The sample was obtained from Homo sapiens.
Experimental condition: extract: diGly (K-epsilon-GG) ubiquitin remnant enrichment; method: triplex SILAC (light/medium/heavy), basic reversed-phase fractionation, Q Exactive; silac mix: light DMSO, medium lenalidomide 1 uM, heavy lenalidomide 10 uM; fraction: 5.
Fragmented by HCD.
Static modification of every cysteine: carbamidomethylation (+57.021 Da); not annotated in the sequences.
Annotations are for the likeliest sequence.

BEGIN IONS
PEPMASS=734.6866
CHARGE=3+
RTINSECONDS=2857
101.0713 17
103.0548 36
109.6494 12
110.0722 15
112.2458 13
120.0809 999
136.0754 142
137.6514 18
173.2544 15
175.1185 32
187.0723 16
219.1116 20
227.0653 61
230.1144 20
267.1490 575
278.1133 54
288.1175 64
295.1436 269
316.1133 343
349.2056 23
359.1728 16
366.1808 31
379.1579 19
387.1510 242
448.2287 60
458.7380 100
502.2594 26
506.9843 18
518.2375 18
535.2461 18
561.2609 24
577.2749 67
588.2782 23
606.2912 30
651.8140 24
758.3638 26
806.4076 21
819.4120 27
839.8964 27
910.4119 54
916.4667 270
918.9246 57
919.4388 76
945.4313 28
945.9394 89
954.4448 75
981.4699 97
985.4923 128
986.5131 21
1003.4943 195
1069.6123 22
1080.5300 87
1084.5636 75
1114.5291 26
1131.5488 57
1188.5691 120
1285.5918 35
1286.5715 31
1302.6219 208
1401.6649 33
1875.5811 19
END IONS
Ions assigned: 1302.6219: y11, 295.1436: b2 +FF, 366.1808: b3 +A, 945.9394: y17-NH3(2+), 267.1490: a2, 219.1116: int FA, 230.1144: int AGT, 278.1133: int YN, 101.0713: immonium Q, 120.0809: immonium F, 136.0754: immonium Y
Candidate sequences:
#1 FFAGTYNVN[Deamidated]GQSPKECLRL	0.35
#2 FFAGTYNVNGQSPKECLRL at M+1	0.10
#3 FFAGTYN[Deamidated]VNGQSPKECLRL	0.10
Precursor neutral mass: 2201.038 Da